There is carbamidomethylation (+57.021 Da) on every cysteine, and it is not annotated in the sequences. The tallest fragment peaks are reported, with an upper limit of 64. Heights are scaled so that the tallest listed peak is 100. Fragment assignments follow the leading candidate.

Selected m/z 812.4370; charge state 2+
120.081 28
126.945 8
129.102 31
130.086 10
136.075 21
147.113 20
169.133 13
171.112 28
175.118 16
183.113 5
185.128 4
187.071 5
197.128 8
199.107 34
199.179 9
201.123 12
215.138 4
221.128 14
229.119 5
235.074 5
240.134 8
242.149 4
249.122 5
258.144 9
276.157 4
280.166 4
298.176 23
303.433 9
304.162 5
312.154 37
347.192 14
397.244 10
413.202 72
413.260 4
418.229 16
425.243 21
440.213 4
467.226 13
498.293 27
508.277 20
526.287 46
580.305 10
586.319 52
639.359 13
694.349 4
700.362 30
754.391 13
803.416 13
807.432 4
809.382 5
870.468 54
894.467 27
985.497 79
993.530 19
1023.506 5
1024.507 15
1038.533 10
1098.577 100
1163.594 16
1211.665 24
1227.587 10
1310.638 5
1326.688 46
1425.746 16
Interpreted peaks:
| m/z | ion |
|---|---|
| 147.113 | y1 |
| 276.157 | y2 |
| 347.192 | y3 |
| 418.229 | y4 |
| 586.319 | y6 |
| 700.362 | y7 |
| 870.468 | y9 |
| 985.497 | y10 |
| 1098.577 | y11 |
| 1211.665 | y12 |
| 1326.688 | y13 |
| 1425.746 | y14 |
| 199.107 | b2 |
| 298.176 | b3 |
| 413.202 | b4 |
| 526.287 | b5 |
| 754.391 | b7 |
| 129.102 | y1-H2O |
| 130.086 | y1-NH3 |
| 258.144 | y2-H2O |
| 280.166 | b3-H2O |
| 508.277 | b5-H2O |
| 171.112 | a2 |
| 498.293 | a5 |
| 169.133 | internal PV-CO |
| 197.128 | internal PV |
| 201.123 | internal DI-CO |
| 229.119 | internal DI |
| 240.134 | internal PAA |
| 312.154 | internal PVD |
| 440.213 | internal PAAAE |
Possible sequences:
#1 TPVDIIDGINPAAAEK (0.99)
Modified residues: none | Calculated mass: 1622.8516 Da | Mass error: +4.9 ppm | Matched intensity: 71% | Bond coverage: 12 of 15 | Order taken from the database: T1-P2, G8-I9, P11-A12

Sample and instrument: Peptides were generated by digestion with trypsin. Fragmentation | HCD.